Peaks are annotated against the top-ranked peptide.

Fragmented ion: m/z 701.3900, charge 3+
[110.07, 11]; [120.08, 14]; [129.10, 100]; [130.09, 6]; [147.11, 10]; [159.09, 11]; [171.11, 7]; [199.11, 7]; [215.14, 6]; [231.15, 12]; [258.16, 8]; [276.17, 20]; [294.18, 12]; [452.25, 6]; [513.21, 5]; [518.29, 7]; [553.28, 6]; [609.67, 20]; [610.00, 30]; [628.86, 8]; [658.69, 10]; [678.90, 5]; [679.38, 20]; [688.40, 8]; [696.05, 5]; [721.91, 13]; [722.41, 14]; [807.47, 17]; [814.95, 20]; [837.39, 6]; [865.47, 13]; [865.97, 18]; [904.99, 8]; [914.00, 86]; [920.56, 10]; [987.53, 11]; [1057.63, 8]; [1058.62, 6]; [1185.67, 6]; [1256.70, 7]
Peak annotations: Imm-H = 110.07, Imm-F = 120.08, y1-H2O = 129.10, y1-NH3 = 130.09, y1 = 147.11, Imm-W = 159.09, int. VA = 171.11, int. PT = 199.11, b2-H2O = 258.16, b2 = 276.17, y2 = 294.18, y4 = 452.25, y17³⁺ = 609.67, y17³⁺ M+1 = 610.00, y12²⁺ = 628.86, y18³⁺ = 658.69, y7 = 679.38, y14²⁺ = 721.91, y14²⁺ M+1 = 722.41, y8 = 807.47, y15²⁺ = 814.95, y16²⁺ = 865.47, y16²⁺ M+1 = 865.97, b17²⁺ = 904.99, y17²⁺ = 914.00, y9 = 920.56, y18²⁺ = 987.53, y10 = 1057.63, y11 = 1185.67, y12 = 1256.70
Best hit: KFPTWSVAQHLKGGLSAFK (prob. 0.99)
Modified residues: none; Chemical formula: C100H152N26O24; Precursor mass error: +0.4 ppm; Matched intensity: 89%; Bond coverage: 14 of 18; Protein match: Lysozyme g-like protein 2 (LYG2, Q86SG7); Taxon: Homo sapiens; Residues the ladder does not order: S6-V7, G13-L15, S16-A17

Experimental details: Sample from Homo sapiens. Peptides were generated by digestion with trypsin. Frag. method: HCD.